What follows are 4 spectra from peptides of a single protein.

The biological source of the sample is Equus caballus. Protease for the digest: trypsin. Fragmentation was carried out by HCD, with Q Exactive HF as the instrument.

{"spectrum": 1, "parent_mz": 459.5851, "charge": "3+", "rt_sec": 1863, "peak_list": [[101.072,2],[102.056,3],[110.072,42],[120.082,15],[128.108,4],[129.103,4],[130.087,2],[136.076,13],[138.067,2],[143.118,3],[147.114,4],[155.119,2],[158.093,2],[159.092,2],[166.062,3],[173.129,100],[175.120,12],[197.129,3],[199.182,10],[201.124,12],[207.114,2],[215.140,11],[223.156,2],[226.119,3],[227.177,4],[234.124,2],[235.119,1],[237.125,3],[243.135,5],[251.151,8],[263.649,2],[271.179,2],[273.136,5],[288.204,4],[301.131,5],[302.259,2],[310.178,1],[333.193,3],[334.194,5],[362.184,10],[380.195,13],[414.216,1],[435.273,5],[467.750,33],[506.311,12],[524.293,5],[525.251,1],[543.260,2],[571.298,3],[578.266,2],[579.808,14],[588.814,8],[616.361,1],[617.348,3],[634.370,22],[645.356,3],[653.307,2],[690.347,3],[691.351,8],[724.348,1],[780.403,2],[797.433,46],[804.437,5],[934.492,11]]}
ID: SLELHYQAFLR
Confidence: confident
Fragment assignments: imm(Q) = 101.072 | imm(E) = 102.056 | imm(H) = 110.072 | imm(F) = 120.082 | imm(Y) = 136.076 | y1-NH3 = 158.093 | a2 = 173.129 | y1 = 175.120 | b2 = 201.124 | int LE-CO = 215.140 | int LH-CO = 223.156 | int LE = 243.135 | int LH = 251.151 | y2-NH3 = 271.179 | int HY-CO = 273.136 | y2 = 288.204 | int HY = 301.131 | int ELH-H2O = 362.184 | int ELH = 380.195 | int LHY = 414.216 | y3 = 435.273 | y7²⁺ = 467.750 | y4 = 506.311 | y8²⁺ = 524.293 | int ELHY = 543.260 | y9-H2O²⁺ = 579.808 | y9²⁺ = 588.814 | y5-NH3 = 617.348 | y5 = 634.370 | y10²⁺ = 645.356 | y6-NH3 = 780.403 | y6 = 797.433 | y7 = 934.492

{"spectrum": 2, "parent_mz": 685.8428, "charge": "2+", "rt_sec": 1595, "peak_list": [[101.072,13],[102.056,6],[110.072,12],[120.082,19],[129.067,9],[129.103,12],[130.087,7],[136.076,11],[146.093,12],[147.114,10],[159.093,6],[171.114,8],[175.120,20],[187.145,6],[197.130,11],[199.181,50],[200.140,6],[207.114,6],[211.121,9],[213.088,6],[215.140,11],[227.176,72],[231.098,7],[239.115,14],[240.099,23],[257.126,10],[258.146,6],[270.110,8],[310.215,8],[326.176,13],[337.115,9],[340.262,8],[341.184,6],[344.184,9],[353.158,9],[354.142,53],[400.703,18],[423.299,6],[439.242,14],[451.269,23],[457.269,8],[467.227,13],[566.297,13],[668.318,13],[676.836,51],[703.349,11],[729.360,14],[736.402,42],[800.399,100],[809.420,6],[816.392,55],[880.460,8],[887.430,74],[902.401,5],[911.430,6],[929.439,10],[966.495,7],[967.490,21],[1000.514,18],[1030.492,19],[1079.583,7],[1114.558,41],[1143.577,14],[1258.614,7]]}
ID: QQNLASYDYIR
Confidence: confident
Fragment assignments: a1 = 101.072 | imm(Y) = 136.076 | y1 = 175.120 | b2-H2O = 239.115 | b2-NH3 = 240.099 | b2 = 257.126 | b3-H2O = 353.158 | b3-NH3 = 354.142 | y3 = 451.269 | b4-NH3 = 467.227 | y4 = 566.297 | parent-H2O²⁺ = 676.836 | y5 = 729.360 | y6 = 816.392 | y7 = 887.430 | b8-H2O = 902.401 | y8 = 1000.514 | y9 = 1114.558

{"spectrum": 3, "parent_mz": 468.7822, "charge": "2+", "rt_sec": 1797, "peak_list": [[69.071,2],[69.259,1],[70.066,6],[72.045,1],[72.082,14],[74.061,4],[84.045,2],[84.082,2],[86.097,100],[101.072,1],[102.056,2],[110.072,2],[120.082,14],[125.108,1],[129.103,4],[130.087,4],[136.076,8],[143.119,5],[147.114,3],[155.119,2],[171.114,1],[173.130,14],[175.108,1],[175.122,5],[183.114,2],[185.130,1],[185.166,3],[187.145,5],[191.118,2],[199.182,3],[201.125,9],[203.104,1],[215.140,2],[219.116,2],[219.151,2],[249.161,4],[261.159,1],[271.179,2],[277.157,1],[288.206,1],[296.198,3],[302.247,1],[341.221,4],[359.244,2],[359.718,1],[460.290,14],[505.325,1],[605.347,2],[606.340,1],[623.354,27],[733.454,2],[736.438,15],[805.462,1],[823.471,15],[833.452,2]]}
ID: LSIYTALR
Confidence: confident
Fragment assignments: imm(T) = 74.061 | imm(L/I) = 86.097 | imm(Y) = 136.076 | a2 = 173.130 | y1 = 175.122 | b2-H2O = 183.114 | int AL = 185.130 | b2 = 201.125 | int IY-CO = 249.161 | y2-NH3 = 271.179 | int IY = 277.157 | y2 = 288.206 | b3-H2O = 296.198 | y3 = 359.244 | y6-H2O²⁺ = 359.718 | y4 = 460.290 | y5-H2O = 605.347 | y5 = 623.354 | y6 = 736.438 | y7-H2O = 805.462 | y7 = 823.471

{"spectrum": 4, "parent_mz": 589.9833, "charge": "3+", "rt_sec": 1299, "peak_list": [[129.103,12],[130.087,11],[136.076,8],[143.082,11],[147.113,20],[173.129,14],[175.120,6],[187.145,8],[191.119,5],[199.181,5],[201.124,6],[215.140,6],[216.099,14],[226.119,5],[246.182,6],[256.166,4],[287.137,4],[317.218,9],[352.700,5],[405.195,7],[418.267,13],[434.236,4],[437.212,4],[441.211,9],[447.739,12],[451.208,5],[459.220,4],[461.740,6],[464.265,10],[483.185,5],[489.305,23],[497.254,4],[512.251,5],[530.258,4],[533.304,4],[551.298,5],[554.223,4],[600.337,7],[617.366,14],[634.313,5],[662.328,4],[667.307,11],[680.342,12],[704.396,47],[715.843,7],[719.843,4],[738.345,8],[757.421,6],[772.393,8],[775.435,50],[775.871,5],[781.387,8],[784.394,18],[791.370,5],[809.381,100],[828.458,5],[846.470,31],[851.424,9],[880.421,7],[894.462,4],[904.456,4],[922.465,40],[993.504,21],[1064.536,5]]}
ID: AALAHSEEIAASQATAVK
Confidence: confident
Fragment assignments: y1-H2O = 129.103 | y1-NH3 = 130.087 | b2 = 143.082 | y1 = 147.113 | y4-NH3²⁺ = 201.124 | int SQ = 216.099 | y2 = 246.182 | b3 = 256.166 | int ASQ = 287.137 | y3 = 317.218 | y7²⁺ = 352.700 | b8²⁺ = 405.195 | y4 = 418.267 | b9²⁺ = 461.740 | b5 = 464.265 | int HSEE = 483.185 | y5 = 489.305 | b10²⁺ = 497.254 | b6 = 551.298 | y6-NH3 = 600.337 | y6 = 617.366 | b7-H2O = 662.328 | b7 = 680.342 | y7 = 704.396 | y8-H2O = 757.421 | y8 = 775.435 | a8 = 781.387 | b8-H2O = 791.370 | b8 = 809.381 | y9-H2O = 828.458 | y9 = 846.470 | b9-H2O = 904.456 | b9 = 922.465 | b10 = 993.504 | b11 = 1064.536

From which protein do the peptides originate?
Plectin (PLEC, A0A9L0RSR0).